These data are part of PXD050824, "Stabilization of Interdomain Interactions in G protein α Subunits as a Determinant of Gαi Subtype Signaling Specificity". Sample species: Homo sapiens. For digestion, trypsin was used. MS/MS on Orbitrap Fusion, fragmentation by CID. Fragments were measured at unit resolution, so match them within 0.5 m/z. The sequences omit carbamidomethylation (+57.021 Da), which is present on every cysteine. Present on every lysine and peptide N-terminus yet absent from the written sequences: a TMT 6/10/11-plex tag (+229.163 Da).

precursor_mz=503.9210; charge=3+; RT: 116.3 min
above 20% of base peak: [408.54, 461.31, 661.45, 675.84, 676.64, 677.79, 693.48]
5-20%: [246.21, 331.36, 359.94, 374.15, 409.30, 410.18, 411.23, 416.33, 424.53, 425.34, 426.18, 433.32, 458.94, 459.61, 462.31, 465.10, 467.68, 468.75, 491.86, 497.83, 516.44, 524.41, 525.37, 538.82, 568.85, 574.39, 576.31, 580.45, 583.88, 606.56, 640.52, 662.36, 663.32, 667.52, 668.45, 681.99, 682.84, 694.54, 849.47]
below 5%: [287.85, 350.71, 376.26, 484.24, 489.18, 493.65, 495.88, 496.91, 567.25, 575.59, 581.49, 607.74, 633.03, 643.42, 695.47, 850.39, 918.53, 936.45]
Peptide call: WCSWSLSQAR
Est. probability: 0.99
Next best: none close
Chemical formula: C64[13C]4H101N18[15N]O18S
Bond coverage: 8 of 9
Precursor neutral mass: 1508.741 Da
Residues the ladder does not order: A9-R10
Fragment matches: 246.21 -> y2 | 287.85 -> y5²⁺ | 331.36 -> y6²⁺ | 416.33 -> b1 | 425.34 -> b4²⁺ | 461.31 -> y4 | 462.31 -> y4 M+1 | 468.75 -> b5²⁺ | 516.44 -> b6-H2O²⁺ | 525.37 -> b6²⁺ | 538.82 -> y9-H2O²⁺ | 568.85 -> b7²⁺ | 574.39 -> y5 | 576.31 -> b2 | 643.42 -> y6-H2O | 661.45 -> y6 | 662.36 -> y6 M+1 | 663.32 -> b3 | 849.47 -> b4 | 850.39 -> b4 M+1 | 936.45 -> b5